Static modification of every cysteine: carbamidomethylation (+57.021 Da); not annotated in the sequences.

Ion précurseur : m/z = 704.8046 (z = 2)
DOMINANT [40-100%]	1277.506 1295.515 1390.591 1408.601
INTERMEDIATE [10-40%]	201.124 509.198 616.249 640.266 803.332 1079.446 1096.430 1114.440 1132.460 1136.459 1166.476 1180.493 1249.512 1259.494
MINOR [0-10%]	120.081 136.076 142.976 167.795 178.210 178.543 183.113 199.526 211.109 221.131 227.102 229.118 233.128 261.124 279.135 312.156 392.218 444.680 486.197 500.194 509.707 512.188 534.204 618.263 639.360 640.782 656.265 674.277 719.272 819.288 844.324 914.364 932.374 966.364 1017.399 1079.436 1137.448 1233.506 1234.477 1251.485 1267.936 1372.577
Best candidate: EVTFEFPEPYL plus a calcium ion in place of two protons (+37.947 Da), site not determined
Conf.: probable, 90%
Protein match: Small ribosomal subunit protein eS7 (RpS7, Q962S0)
Taxon: Spodoptera frugiperda
Measured neutral mass: 1407.595 Da
Matched peaks: [(1277.506, "b10+"), (1408.601, "precursor+"), (1180.493, "y9+"), (1114.440, "b9+"), (1259.494, "b10-H2O+"), (201.124, "a2+"), (1096.430, "b9-H2O+"), (803.332, "y6+"), (1249.512, "a10+"), (392.218, "y3+"), (1017.399, "b8+"), (229.118, "b2+"), (233.128, "internal PY-CO"), (120.081, "imm(F)"), (932.374, "y7+"), (1079.436, "y8+"), (914.364, "y7-H2O+"), (261.124, "internal PY"), (312.156, "b3-H2O+"), (656.265, "y5+"), (211.109, "b2-H2O+"), (136.076, "imm(Y)")]

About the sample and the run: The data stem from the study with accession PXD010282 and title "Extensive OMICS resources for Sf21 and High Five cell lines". Organisms in this study: Spodoptera frugiperda and Trichoplusia ni. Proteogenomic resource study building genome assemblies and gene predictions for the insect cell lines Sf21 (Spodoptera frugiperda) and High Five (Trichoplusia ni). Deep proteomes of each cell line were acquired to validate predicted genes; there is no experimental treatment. The sample: strain: High Five; material: cells; extract: tryptic peptides, high pH reversed-phase prefractionated; method: MaxQuant Andromeda peak list, HCD FTMS. Protein cleavage by trypsin. The software merged each recognised isotope cluster into one peak at charge 1.